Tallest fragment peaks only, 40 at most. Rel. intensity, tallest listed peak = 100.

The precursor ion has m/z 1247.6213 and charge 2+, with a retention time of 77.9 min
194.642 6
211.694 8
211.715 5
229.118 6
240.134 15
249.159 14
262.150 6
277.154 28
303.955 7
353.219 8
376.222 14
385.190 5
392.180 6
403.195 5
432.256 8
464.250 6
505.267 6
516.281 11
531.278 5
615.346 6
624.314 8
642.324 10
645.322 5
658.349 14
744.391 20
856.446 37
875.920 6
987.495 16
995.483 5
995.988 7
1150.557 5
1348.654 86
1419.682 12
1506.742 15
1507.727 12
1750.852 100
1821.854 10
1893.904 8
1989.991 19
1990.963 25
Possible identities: {"LYVEPAAPFSAPTYMPTPEAVSR": 0.99}
Modifications: none
Molecular formula: C115H172N26O34S
Share of listed intensity explained: 79%
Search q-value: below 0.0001
Protein's organism: Mus musculus
Precursor neutral mass: 2493.228 Da
Order taken from the database: L1-Y2, P5-A6, P8-F9, P12-T13, P16-T17, P18-E19, A20-V21, S22-R23
What each peak is:
1750.85 → y16
1348.65 → y12
856.45 → y8
277.15 → b2
744.39 → b7
1989.99 → y19
987.50 → y9
1506.74 → y14
240.13 → internal PAA
658.35 → y6
376.22 → b3
249.16 → a2
1507.73 → b14
1419.68 → y13
1821.85 → y17
432.26 → y4
995.99 → y19++ 13C
505.27 → b4
392.18 → internal YVE
875.92 → y16++
229.12 → internal VE
262.15 → y2
1150.56 → y10
995.48 → y19++
403.20 → internal APFS

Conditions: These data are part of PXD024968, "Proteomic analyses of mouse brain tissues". The sample is from Mus musculus. The peptides come from proteins digested with trypsin. Setup: Q Exactive HF, HCD.